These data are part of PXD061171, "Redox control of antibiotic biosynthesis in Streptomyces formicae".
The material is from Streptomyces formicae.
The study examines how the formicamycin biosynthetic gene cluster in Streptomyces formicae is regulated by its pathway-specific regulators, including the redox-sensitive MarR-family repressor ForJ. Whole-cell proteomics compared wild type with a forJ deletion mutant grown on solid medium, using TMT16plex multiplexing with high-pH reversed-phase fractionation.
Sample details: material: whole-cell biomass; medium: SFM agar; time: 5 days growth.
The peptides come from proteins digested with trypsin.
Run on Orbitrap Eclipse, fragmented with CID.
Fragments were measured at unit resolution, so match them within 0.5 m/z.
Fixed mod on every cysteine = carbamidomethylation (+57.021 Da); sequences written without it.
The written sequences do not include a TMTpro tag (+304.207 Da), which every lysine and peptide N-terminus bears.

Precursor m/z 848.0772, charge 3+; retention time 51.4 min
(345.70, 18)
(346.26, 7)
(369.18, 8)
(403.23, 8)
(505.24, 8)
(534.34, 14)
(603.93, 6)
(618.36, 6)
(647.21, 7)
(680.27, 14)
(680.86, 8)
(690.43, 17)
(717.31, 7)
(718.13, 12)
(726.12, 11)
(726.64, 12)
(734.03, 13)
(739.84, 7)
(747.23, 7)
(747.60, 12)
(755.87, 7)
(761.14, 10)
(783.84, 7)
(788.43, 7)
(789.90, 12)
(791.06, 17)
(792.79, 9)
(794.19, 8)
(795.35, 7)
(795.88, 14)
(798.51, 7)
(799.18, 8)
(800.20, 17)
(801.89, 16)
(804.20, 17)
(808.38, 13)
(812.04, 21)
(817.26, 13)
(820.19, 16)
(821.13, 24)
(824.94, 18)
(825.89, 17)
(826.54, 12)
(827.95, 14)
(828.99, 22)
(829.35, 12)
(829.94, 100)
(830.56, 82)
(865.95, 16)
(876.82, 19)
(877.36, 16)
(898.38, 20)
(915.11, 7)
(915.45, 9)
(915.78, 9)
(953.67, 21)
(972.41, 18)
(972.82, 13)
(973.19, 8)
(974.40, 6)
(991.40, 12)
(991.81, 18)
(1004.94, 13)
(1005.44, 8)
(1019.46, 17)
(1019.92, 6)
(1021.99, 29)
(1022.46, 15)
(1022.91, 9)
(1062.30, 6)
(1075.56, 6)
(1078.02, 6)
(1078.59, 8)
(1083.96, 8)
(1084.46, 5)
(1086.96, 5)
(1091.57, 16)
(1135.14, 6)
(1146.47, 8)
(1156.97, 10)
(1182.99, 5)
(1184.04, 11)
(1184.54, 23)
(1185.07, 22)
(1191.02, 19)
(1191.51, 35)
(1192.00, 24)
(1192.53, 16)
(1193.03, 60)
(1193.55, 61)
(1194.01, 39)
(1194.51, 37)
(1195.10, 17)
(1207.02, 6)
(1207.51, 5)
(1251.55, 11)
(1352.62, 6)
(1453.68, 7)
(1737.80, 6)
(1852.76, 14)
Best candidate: AELETGGEQCATGEDRPYVR
Estimated probability: 0.99
Other candidates: none close
Modified residues: only the fixed ones | Precursor error: +0.3 ppm | Cleavages seen: 12 of 19 | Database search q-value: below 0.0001 | Observed mass: 2541.210 Da | Stretches of unproven order: T5-G7, Q9-T12, G13-E14, P17-Y18
Assignments: 345.70 y5++ | 403.23 y6++ | 505.24 b2 | 534.34 y4 | 618.36 b3 | 680.27 y18+++ | 690.43 y5 | 726.64 y12++ | 747.60 b4 | 788.43 y6-NH3 | 791.06 y13++ | 795.88 b13-H2O++ | 830.56 b5-H2O | 898.38 y16++ | 991.40 y8 | 1004.94 b16++ | 1019.46 y18++ | 1083.96 y19++ | 1091.57 b8 | 1135.14 b18++ | 1146.47 y10-NH3 | 1184.54 b19++ | 1737.80 b14 | 1852.76 b15